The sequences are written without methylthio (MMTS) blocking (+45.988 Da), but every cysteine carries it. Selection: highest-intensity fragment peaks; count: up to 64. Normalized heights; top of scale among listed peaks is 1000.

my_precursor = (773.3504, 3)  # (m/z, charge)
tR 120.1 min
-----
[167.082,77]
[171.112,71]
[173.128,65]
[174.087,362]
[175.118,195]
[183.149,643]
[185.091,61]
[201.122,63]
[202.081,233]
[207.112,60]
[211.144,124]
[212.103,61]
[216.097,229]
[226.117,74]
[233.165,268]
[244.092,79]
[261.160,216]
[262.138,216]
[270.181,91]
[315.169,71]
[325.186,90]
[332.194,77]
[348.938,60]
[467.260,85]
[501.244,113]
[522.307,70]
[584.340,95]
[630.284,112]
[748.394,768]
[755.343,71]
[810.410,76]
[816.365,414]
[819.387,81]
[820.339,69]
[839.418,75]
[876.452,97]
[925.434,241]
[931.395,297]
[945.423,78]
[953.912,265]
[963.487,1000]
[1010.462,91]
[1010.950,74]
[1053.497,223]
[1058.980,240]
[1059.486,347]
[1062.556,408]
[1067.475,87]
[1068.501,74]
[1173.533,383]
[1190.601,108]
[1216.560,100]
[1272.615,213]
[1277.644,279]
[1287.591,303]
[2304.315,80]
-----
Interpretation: NSPINEDEFVNKDWEYYR - very strong, 99%
Modified residues: none
Calculated mass: 2317.0287 Da
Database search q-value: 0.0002
Taxon: Saccharomyces cerevisiae
Identified fragments:
- a2, 174.087
- y1, 175.118
- b2, 202.081
- internal PIN, 325.186
- y3, 501.244
- y4, 630.284
- y5, 816.365
- y6, 931.395
- y14++, 953.912
- y15++, 1010.462
- y16++, 1058.980
- y7, 1059.486
- y8, 1173.533

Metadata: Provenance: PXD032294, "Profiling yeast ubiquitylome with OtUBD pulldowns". The sample comes from Saccharomyces cerevisiae. Conditions of this sample: material: whole cell lysate, affinity pulldown eluate; medium: YPD; time: mid-exponential phase. Enzyme used for proteolysis: trypsin. The peptides were measured on Q Exactive.